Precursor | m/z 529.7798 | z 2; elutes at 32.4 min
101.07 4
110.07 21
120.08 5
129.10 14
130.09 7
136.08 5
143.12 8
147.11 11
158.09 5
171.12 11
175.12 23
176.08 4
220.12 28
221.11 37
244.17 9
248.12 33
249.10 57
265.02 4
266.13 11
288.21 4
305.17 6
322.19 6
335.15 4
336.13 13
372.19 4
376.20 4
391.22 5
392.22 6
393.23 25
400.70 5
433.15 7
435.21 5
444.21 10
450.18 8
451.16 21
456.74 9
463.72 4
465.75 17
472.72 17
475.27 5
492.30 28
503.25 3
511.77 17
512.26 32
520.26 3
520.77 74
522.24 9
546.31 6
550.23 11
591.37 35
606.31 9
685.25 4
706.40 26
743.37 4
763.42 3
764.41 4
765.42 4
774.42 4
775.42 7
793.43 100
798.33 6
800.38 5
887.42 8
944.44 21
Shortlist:
#1 QHSDVVAFR: 99%
Modified residues: none | Chemical formula: C46H71N15O14 | Explained intensity: 64% | Neutral mass: 1057.545 Da
Peak labels: 101.07 (a1), 110.07 (Imm-H), 120.08 (Imm-F), 143.12 (internal VA-CO), 158.09 (y1-NH3), 171.12 (internal VA), 175.12 (y1), 248.12 (b2-H2O), 249.10 (b2-NH3), 266.13 (b2), 305.17 (y2-NH3), 322.19 (y2), 335.15 (b3-H2O), 336.13 (b3-NH3), 376.20 (y3-NH3), 393.23 (y3), 450.18 (b4-H2O), 451.16 (b4-NH3), 456.74 (y8-H2O^2+), 465.75 (y8^2+), 475.27 (y4-NH3), 492.30 (y4), 520.77 (parent-H2O^2+), 550.23 (b5-NH3), 591.37 (y5), 706.40 (y6), 775.42 (y7-H2O), 793.43 (y7)

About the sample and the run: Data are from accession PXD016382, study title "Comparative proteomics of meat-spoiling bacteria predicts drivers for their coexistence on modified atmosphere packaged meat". Conditions of this sample: material: bacterial cells; medium: meat simulation medium; time: exponential growth phase. Digestion: trypsin. Measured on Q Exactive HF-X (HCD).